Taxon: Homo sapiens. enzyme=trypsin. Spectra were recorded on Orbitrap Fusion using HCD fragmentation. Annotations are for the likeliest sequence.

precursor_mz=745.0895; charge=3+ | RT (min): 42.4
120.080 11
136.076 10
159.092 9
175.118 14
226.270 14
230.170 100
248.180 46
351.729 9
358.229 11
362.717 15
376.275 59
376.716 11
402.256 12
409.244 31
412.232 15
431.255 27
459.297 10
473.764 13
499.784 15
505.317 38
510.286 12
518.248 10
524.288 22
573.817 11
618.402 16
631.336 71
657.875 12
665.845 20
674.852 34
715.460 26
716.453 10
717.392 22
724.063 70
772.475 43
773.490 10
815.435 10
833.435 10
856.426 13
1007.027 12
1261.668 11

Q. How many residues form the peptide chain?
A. 14 amino acid residues.

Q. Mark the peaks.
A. 376.275 y1+, 505.317 y2+, 618.402 y3+, 715.460 y4+, 358.229 y4++, 772.475 y5+, 351.729 b2++, 409.244 b3++, 473.764 b4++, 524.288 b5++, 573.817 b6++, 1261.668 b7+, 631.336 b7++, 674.852 b8++, 665.845 b8-H2O++, 230.170 tag ion

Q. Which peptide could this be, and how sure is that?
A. (+229.16)-K(+229.16)DDETVDSLGPLEK(+229.16)
Estimated confidence: 99%

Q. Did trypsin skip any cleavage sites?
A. No cut occurred after K1, so the count is 1.

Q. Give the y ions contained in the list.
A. y1, y2, y3, y4 and y5.